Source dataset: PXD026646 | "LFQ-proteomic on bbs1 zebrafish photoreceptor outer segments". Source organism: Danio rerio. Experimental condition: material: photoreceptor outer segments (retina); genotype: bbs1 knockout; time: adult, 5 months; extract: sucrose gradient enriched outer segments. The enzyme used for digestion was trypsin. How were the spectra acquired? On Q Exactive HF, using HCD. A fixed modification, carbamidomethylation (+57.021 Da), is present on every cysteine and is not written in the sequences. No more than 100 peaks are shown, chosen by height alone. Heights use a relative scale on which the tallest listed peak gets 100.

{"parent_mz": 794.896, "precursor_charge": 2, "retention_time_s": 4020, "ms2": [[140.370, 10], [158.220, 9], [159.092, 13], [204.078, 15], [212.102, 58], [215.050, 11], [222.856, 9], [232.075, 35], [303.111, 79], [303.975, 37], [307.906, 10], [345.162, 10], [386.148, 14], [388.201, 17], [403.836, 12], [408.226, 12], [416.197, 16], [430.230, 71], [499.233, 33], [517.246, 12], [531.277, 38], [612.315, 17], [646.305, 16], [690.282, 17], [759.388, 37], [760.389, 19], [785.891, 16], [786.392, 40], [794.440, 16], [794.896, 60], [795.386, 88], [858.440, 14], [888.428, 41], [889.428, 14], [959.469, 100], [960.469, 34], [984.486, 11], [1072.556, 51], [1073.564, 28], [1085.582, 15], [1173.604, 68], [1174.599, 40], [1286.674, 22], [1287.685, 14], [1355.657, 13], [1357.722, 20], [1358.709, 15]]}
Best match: ACALTIAEIDTPGEK
Certainty: 0.99
Modifications: only the fixed ones
Calculated monoisotopic mass: 1587.7814 Da
Matched intensity: 71%
Source protein: Succinate dehydrogenase [ubiquinone] flavoprotein subunit, mitochondrial (sdha, Q7ZVF3)
Location: 463-477
Species: Danio rerio
Order taken from the database: A1-C2, P12-K15
Identified fragments:
y9 959.469
b3 303.111
y4 430.230
y11 1173.604
precursor^2 794.896
y10 1072.556
y8 888.428
precursor-NH3^2 786.392
y11 isotope 1174.599
y5 531.277
y7 759.388
b2 232.075
y9 isotope 960.469
b5-H2O 499.233
y10 isotope 1073.564
y12 1286.674
y13 1357.722
y7 isotope 760.389
b6-H2O 612.315
a4 388.201
b4 416.197
precursor-H2O^2 785.891
y6 646.305
a2 204.078
y12 isotope 1287.685
y8 isotope 889.428
b5 517.246
internal CAL 345.162